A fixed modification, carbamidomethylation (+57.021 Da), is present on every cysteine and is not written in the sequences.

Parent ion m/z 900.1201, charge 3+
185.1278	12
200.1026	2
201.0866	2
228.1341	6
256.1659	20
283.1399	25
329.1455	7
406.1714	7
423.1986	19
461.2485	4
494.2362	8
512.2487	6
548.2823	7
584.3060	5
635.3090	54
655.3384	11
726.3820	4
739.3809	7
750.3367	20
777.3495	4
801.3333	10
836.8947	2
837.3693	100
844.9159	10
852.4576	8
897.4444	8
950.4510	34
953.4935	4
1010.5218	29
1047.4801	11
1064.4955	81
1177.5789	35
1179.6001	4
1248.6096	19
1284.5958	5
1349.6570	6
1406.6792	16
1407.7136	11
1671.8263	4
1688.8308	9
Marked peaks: y8 837.3693 | y10 1064.4955 | y6 635.3090 | y11 1177.5789 | y9 950.4510 | b11 1010.5218 | int. PGQ 283.1399 | b3 256.1659 | y7 750.3367 | y12 1248.6096 | y14 1406.6792 | b2 185.1278 | b7 655.3384 | y10-NH3 1047.4801 | y17 2+ 844.9159 | y17 1688.8308 | b10 897.4444 | int. AQE 329.1455 | y5 548.2823 | int. NL 228.1341 | int. PGQGTA 512.2487 | b15 1349.6570 | b6 584.3060 | y4 461.2485 | y17-NH3 1671.8263 | b8 726.3820 | int. AQ 200.1026 | int. EA 201.0866
Candidates, best first: {"ALAAQEAAGNLPGQGTAINISDSSATNR": 0.99}
Mods: none
Calculated monoisotopic mass: 2697.3318 Da
Precursor mass error: +2.5 ppm
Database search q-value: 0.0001

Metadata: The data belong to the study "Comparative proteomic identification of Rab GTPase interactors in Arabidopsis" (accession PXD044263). Origin (species): Arabidopsis thaliana. Proteins were cut into peptides with trypsin. Instrument of acquisition: Q Exactive.